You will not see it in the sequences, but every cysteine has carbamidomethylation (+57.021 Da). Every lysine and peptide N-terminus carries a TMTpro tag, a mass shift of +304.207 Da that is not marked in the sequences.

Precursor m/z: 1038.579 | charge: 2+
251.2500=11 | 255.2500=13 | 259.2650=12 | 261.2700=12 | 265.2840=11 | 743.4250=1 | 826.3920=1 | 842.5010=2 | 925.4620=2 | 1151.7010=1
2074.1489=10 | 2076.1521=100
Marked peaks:
mz,ion
743.4250,y3
826.3920,b5
842.5010,y4
925.4620,b6
1151.7010,y7
2076.1521,p
Putative IDs:
1. SMSTDVPLVVEYK, probability 90%
PTMs: only the fixed ones | Share of listed intensity explained: 61% | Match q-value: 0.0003 | Precursor neutral mass: 2075.143 Da | Cleavage: one end was not made by the enzyme | Residues the ladder does not order: S1-D5, P7-V9, E11-K13

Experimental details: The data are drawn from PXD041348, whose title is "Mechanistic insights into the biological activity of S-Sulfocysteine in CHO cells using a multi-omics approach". The sample analysed here came from Cricetulus griseus. Recorded for this sample: run type: fraction series; strain: CHO-K1 GS; material: cells; extract: tryptic peptides, high pH reversed-phase fraction; fraction: fraction 3. Protease used: trypsin. Source instrument: timsTOF Pro.